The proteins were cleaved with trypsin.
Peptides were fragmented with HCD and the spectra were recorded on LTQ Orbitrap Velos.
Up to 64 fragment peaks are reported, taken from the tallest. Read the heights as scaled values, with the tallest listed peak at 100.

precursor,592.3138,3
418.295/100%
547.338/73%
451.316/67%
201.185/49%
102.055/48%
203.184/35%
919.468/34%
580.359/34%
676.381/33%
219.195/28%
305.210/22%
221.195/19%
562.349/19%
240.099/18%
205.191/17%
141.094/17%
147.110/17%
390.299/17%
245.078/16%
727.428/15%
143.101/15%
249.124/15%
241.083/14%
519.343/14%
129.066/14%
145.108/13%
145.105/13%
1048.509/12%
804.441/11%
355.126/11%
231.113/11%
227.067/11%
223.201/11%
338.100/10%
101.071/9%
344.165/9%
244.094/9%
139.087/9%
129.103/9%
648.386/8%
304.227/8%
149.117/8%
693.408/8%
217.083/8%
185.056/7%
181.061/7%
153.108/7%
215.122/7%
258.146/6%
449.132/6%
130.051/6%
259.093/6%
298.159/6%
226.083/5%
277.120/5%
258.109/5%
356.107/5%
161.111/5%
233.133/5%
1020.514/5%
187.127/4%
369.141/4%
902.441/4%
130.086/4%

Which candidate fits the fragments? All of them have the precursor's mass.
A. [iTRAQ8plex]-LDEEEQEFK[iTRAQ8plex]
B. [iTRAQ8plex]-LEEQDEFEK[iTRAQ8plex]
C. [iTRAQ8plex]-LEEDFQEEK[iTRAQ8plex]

B, namely [iTRAQ8plex]-LEEQDEFEK[iTRAQ8plex].

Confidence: near certain, 99%
Interpreted peaks:
418.295 b1
547.338 b2
451.316 y1
102.055 immonium E
919.468 b5
580.359 y2
676.381 b3
305.210 tag ion
562.349 y2-H2O
240.099 int EQ-H2O
390.299 a1
245.078 int DE
727.428 y3
249.124 int EF-CO
241.083 int EE-H2O
519.343 a2
1048.509 b6
804.441 b4
227.067 int DE-H2O
101.071 immonium Q
244.094 int QD
648.386 a3
217.083 int DE-CO
259.093 int EE
277.120 int EF
258.109 int EQ
1020.514 a6
902.441 b5-NH3